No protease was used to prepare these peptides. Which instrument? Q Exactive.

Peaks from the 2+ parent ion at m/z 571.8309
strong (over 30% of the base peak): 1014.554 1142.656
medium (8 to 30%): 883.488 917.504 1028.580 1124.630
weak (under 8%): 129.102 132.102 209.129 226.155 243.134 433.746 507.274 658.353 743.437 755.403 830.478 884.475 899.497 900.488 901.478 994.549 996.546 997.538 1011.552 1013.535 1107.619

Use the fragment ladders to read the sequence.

Converting the precursor at m/z 571.8309 (2+) to neutral mass gives 1141.647 Da.

We read the y series from the C-terminus, starting from water plus a proton (19.018):
y1 132.102: +113.084 = L/I
y? 743.437: +611.335 = a stretch that the mass alone does not identify
y? 830.478: +87.041 = S
y? 917.504: +87.026 = S
y? 1014.554: +97.050 = P
MH+ minus the last y ion: 128.10 = K

b series, read from the N-terminus, beginning at a proton (1.007):
b2 226.155: +225.148 = a mass that would fit K + P
b? 883.488: +657.333 = a stretch that the mass alone does not identify
b? 1011.552: +128.064 = Q
Last b ion to whole peptide (MH+, less water): 113.09 = L/I

Given the precursor mass, the b ion at 883.488 and the y ion at 743.437 break bonds that are 483.26 apart: a stretch that the mass alone does not identify

Partial sequence: KPSS(483.26 Da)QL. Leu and Ile weigh the same, so both are written L.

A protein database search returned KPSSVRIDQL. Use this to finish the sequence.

483.26: VRID, 483.281 by calculation
The peptide's calculated mass is 1141.646 Da.

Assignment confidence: 99%
Identified fragments:
1142.66	parent
1014.55	y9
917.50	y8
883.49	b8
1011.55	b9
830.48	y7
997.54	y9-17
226.16	b2
994.55	b9-17
899.50	y8-18
996.55	y9-18
900.49	y8-17
209.13	b2-17
743.44	y6
243.13	y2-17
433.75	b8-17^2
132.10	y1